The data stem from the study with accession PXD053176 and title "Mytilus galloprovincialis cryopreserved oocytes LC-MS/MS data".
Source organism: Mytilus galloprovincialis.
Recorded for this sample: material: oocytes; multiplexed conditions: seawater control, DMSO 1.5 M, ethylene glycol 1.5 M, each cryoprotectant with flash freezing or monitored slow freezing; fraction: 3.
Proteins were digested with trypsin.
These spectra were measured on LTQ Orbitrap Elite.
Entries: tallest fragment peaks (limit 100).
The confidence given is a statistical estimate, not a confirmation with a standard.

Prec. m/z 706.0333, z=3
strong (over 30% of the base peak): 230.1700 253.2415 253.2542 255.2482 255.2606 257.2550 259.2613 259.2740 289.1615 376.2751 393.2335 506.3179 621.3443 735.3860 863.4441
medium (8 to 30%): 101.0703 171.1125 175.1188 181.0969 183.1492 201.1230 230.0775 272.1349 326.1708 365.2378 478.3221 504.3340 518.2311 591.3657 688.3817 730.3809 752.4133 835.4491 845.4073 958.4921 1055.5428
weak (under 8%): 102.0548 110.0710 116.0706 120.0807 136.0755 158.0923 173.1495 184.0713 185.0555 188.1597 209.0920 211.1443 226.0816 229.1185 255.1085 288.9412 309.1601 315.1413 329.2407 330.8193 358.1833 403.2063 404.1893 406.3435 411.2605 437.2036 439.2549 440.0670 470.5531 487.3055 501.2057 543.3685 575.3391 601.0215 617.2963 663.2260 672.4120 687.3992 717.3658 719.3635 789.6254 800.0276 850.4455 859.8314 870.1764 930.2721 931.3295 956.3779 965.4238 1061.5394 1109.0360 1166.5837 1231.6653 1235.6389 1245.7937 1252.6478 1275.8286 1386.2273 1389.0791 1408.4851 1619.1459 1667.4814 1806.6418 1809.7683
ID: (tmt)-YIN(deam)NQPTPIDIVNN(deam)NR
Reliability: 0.95
Calculated monoisotopic mass: 2115.0799 Da
Explained intensity: 44%
Organism: Mytilus galloprovincialis
Precursor neutral mass: 2115.078 Da
Order not shown by the fragments: P6-T7
Fragment matches: y1 at 175.1188; y2 at 289.1615; y3 at 404.1893; y4 at 518.2311; y5 at 617.2963; y6 at 730.3809; y7 at 845.4073; y8 at 958.4921; y9 at 1055.5428; b1 at 393.2335; b2 at 506.3179; b3 at 621.3443; b4 at 735.3860; b5 at 863.4441; b7 at 1061.5394; y1-NH3 at 158.0923; y2-NH3 at 272.1349; y4-NH3 at 501.2057; y11-H2O at 1235.6389; a1 at 365.2378; a2 at 478.3221; a5 at 835.4491; internal PID at 326.1708; internal PIDI at 439.2549; imm Q at 101.0703; imm Y at 136.0755; whole tag at 230.1700